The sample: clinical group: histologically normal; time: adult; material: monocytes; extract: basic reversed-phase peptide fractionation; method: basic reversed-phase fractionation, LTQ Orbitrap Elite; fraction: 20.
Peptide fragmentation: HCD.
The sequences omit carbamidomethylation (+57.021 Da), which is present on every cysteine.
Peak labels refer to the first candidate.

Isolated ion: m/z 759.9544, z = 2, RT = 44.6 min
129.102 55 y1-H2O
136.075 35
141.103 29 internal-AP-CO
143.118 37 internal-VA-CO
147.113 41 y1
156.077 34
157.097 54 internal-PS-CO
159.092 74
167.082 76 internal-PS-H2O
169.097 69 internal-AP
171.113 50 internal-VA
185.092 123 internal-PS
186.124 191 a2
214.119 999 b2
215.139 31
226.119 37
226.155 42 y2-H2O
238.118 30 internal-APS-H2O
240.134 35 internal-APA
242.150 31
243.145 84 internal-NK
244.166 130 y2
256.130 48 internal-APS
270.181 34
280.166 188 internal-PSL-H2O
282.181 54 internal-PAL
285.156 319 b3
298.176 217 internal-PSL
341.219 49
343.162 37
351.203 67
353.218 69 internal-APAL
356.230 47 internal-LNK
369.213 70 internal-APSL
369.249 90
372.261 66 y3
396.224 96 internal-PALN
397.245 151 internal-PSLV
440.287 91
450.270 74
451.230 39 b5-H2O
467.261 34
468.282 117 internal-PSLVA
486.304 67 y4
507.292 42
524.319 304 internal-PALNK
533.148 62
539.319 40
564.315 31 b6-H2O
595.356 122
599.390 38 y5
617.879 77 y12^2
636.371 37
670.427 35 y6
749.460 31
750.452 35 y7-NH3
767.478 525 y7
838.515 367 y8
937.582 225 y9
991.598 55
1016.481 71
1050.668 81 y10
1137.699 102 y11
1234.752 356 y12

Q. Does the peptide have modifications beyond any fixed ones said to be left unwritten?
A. Yes; carbamylation on the N-terminus.

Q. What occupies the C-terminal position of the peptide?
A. Lysine (K).

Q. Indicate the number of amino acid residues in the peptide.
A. Peptide length = 15 residues.

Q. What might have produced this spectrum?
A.
1. [+43.0058]-AVAPSLVAPALNKPK (0.99)

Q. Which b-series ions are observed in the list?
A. b2 and b3.

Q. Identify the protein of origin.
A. Microtubule-associated protein RP/EB family member 1 (MAPRE1, Q15691), residues 136 to 150.

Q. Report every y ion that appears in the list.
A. y1, y2, y3, y4, y5, y6, y7, y8, y9, y10, y11 and y12.

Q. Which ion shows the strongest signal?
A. It is b2 at m/z 214.119: the first 2 residues (AV), charge 1+.